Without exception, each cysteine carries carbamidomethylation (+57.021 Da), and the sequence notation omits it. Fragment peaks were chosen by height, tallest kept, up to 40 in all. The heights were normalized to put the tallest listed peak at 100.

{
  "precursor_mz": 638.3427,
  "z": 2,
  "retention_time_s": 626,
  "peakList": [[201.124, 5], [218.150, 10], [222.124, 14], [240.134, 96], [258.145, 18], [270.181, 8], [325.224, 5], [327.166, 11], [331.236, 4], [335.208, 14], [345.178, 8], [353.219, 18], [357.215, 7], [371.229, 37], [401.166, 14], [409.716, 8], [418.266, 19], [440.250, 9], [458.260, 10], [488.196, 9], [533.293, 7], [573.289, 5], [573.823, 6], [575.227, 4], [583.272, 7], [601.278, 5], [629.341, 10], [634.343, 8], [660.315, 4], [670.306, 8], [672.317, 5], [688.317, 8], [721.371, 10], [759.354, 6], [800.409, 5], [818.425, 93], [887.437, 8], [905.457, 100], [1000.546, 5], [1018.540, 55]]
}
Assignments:
218.15: y2 +AK
331.24: y3 +L
418.27: y4 +S
533.29: y5 +D
634.34: y6 +T
721.37: y7 +S
818.43: y8 +P
409.72: y8^2
905.46: y9 +S
1018.54: y10 +I
573.82: y11^2 +K
258.15: b2 +EK
371.23: b3 +I
458.26: b4 +S
201.12: y2-NH3
800.41: y8-H2O
240.13: b2-H2O
353.22: b3-H2O
440.25: b4-H2O
629.34: parent-H2O^2
401.17: int. PSTD
488.20: int. PSTDS
What it could be:
1. EKISPSTDSLAK	almost certain, 99%
Chemical formula: C54H94N14O21; Monoisotopic mass: 1274.6718 Da; Bonds covered: 10 of 11; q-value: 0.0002; From protein: A-kinase anchor protein 4 (AKAP4, A0A8U0MUB6); Residues: 522-533; Measured neutral mass: 1274.671 Da

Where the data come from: The biological material was derived from Mustela nigripes. Semen from wild and captive black-footed ferrets kept on different diets (wild prairie dog diet, control horsemeat diet, vitamin E supplemented diet, carcass diet) was profiled by proteomics and transcriptomics to explore links between diet, captivity and fertility. For proteomics, semen from animals of the same diet group was pooled because protein amounts were small. Sample conditions: material: semen (pooled by diet group); method: C18 nanoLC 60 min, Orbitrap Exploris 480, data-dependent acquisition. Protease: trypsin.